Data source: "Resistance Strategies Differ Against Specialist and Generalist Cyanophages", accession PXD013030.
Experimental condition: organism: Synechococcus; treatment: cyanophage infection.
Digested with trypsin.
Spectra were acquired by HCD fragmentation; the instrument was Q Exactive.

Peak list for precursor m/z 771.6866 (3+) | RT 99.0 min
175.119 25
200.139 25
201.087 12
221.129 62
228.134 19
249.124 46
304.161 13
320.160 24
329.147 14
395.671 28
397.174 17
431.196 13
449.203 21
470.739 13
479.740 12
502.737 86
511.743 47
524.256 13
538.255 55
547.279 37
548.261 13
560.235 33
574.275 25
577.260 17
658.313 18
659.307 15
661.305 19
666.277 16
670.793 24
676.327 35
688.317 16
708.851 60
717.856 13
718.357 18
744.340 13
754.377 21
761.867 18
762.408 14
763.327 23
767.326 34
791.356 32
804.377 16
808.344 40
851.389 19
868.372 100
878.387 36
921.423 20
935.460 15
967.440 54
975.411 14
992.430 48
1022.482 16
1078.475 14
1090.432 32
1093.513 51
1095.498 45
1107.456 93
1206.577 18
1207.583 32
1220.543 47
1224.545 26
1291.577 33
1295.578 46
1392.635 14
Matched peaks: 175.119 is y1+, 304.161 is y2+, 547.279 is y5+, 676.327 is y6+, 791.356 is y7+, 878.387 is y8+, 992.430 is y9+, 1107.456 is y10+, 1220.543 is y11+, 1291.577 is y12+, 1392.635 is y13+, 574.275 is b5+, 661.305 is b6+, 808.344 is b7+, 921.423 is b8+, 1022.482 is b9+, 511.743 is b9++, 1093.513 is b10+, 658.313 is y6-H2O+, 659.307 is y6-NH3+, 975.411 is y9-NH3+, 1090.432 is y10-NH3+, 395.671 is b7-H2O++, 502.737 is b9-H2O++, 538.255 is b10-H2O++
Top candidate: RAM(+15.99)AQSM(+15.99)LTALDNSDEGSVER (99%)
Theoretical neutral mass: 2312.0373 Da | Precursor mass error: +0.3 ppm | Intensity explained: 47% | Backbone bonds with an ion: 14 of 20 | Order not shown by the fragments: R1-Q5, G17-V19
Likely co-fragmented peptide: TFAEQVTTEEM(+15.99)NK [z=2] - 249.124 is b2+, 320.160 is b3+, 449.203 is b4+, 577.260 is b5+, 666.277 is y5+, 767.326 is y6+, 868.372 is y7+, 967.440 is y8+, 1095.498 is y9+, 1224.545 is y10+, 1295.578 is y11+